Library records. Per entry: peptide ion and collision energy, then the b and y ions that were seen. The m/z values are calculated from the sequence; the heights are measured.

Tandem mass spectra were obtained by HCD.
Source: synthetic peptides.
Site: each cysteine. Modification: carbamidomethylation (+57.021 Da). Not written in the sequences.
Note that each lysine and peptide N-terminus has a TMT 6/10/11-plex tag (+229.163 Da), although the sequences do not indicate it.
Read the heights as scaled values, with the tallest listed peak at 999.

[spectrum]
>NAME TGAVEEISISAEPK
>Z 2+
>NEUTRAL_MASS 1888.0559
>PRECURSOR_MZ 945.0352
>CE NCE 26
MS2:
m/z = 331.218, i = 60, label = b1
m/z = 376.276, i = 140, label = y1
m/z = 388.239, i = 30, label = b2
m/z = 459.276, i = 70, label = b3
m/z = 473.328, i = 999, label = y2
m/z = 558.345, i = 120, label = b4
m/z = 602.371, i = 100, label = y3
m/z = 673.408, i = 90, label = y4
m/z = 687.387, i = 130, label = b5
m/z = 760.440, i = 210, label = y5
m/z = 816.430, i = 110, label = b6
m/z = 873.524, i = 50, label = y6
m/z = 929.514, i = 170, label = b7
m/z = 960.556, i = 150, label = y7
m/z = 1016.546, i = 80, label = b8
m/z = 1073.640, i = 50, label = y8
m/z = 1129.630, i = 70, label = b9
m/z = 1202.683, i = 30, label = y9
m/z = 1216.662, i = 30, label = b10
m/z = 1331.726, i = 30, label = y10
m/z = 1416.742, i = 130, label = b12

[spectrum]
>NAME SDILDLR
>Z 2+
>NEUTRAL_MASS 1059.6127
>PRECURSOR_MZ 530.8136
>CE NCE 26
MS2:
m/z = 175.119, i = 34, label = y1
m/z = 288.203, i = 999, label = y2
m/z = 432.229, i = 68, label = b2
m/z = 545.313, i = 17, label = b3
m/z = 629.398, i = 51, label = y5
m/z = 658.397, i = 17, label = b4
m/z = 773.424, i = 982, label = b5
m/z = 886.508, i = 17, label = b6

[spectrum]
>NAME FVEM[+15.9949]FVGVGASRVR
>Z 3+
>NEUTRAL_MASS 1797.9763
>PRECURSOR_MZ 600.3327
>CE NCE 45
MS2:
m/z = 175.119, i = 909, label = y1
m/z = 215.648, i = 30, label = y3(2+)
m/z = 259.164, i = 20, label = y4(2+)
m/z = 274.187, i = 90, label = y2
m/z = 294.682, i = 20, label = y5(2+)
m/z = 323.193, i = 50, label = y6(2+)
m/z = 372.727, i = 40, label = y7(2+)
m/z = 377.239, i = 519, label = b1
m/z = 401.238, i = 100, label = y8(2+)
m/z = 430.288, i = 30, label = y3
m/z = 450.772, i = 60, label = y9(2+)
m/z = 476.307, i = 539, label = b2
m/z = 517.320, i = 30, label = y4
m/z = 524.307, i = 40, label = y10(2+)
m/z = 588.358, i = 60, label = y5
m/z = 605.350, i = 999, label = b3
m/z = 645.379, i = 320, label = y6
m/z = 744.448, i = 90, label = y7
m/z = 752.385, i = 170, label = b4
m/z = 801.469, i = 220, label = y8
m/z = 899.453, i = 30, label = b5
m/z = 900.537, i = 50, label = y9

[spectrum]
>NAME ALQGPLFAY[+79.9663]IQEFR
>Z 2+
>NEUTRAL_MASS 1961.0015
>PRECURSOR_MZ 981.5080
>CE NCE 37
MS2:
m/z = 175.119, i = 320, label = y1
m/z = 301.207, i = 999, label = b1
m/z = 322.187, i = 490, label = y2
m/z = 414.291, i = 699, label = b2
m/z = 451.230, i = 100, label = y3
m/z = 542.350, i = 599, label = b3
m/z = 579.289, i = 80, label = y4
m/z = 599.371, i = 350, label = b4
m/z = 692.373, i = 80, label = y5
m/z = 696.424, i = 30, label = b5
m/z = 809.508, i = 260, label = b6
m/z = 935.402, i = 50, label = y6
m/z = 956.577, i = 160, label = b7
m/z = 1006.439, i = 100, label = y7
m/z = 1027.614, i = 140, label = b8
m/z = 1153.508, i = 120, label = y8
m/z = 1266.592, i = 50, label = y9
m/z = 1270.643, i = 80, label = b9
m/z = 1363.645, i = 120, label = y10
m/z = 1383.728, i = 20, label = b10
m/z = 1420.666, i = 190, label = y11
m/z = 1511.786, i = 10, label = b11
m/z = 1640.829, i = 20, label = b12
m/z = 1661.809, i = 50, label = y13
m/z = 1787.897, i = 20, label = b13